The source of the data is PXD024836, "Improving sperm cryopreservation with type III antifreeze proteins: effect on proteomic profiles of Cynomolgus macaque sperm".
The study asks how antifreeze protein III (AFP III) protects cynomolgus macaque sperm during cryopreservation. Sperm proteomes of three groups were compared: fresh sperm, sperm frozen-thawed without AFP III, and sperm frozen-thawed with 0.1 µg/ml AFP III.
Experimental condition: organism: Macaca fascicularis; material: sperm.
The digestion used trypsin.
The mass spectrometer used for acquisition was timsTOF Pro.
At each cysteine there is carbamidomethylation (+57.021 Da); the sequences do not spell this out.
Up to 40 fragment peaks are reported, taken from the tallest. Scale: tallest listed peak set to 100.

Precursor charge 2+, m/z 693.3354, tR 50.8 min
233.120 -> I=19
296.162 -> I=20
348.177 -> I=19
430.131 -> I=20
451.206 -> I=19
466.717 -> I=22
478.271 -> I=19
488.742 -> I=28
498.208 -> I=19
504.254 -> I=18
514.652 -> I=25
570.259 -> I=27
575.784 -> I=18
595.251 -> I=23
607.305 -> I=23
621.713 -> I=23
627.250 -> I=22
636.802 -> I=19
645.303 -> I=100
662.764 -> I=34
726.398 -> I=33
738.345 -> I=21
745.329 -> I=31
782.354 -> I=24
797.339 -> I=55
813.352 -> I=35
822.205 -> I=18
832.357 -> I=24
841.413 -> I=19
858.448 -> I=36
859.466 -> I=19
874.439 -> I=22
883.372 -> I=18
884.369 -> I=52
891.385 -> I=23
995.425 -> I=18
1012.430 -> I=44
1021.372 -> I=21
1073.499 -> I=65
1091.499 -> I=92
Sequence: LFLQSHDYSLY
Assignment confidence: 0.99
PTMs: none
Formula: C66H92N14O19
Monoisotopic mass: 1384.6663 Da
Matched intensity: 34%
Bond coverage: 7 of 10
Termini: one end was not made by the enzyme
Matched peaks:
233.120 -> I=19 [unknown]
296.162 -> I=20 [unknown]
348.177 -> I=19 [unknown]
430.131 -> I=20 [unknown]
451.206 -> I=19 [unknown]
466.717 -> I=22 [unknown]
478.271 -> I=19 [unknown]
488.742 -> I=28 [unknown]
498.208 -> I=19 [y8-NH3 2+]
504.254 -> I=18 [unknown]
514.652 -> I=25 [unknown]
570.259 -> I=27 [unknown]
575.784 -> I=18 [unknown]
595.251 -> I=23 [unknown]
607.305 -> I=23 [unknown]
621.713 -> I=23 [unknown]
627.250 -> I=22 [unknown]
636.802 -> I=19 [y10 2+]
645.303 -> I=100 [unknown]
662.764 -> I=34 [unknown]
726.398 -> I=33 [b6]
738.345 -> I=21 [unknown]
745.329 -> I=31 [unknown]
782.354 -> I=24 [unknown]
797.339 -> I=55 [y6]
813.352 -> I=35 [unknown]
822.205 -> I=18 [unknown]
832.357 -> I=24 [unknown]
841.413 -> I=19 [b7]
858.448 -> I=36 [unknown]
859.466 -> I=19 [unknown]
874.439 -> I=22 [unknown]
883.372 -> I=18 [unknown]
884.369 -> I=52 [y7]
891.385 -> I=23 [unknown]
995.425 -> I=18 [unknown]
1012.430 -> I=44 [y8]
1021.372 -> I=21 [unknown]
1073.499 -> I=65 [b9-H2O]
1091.499 -> I=92 [b9]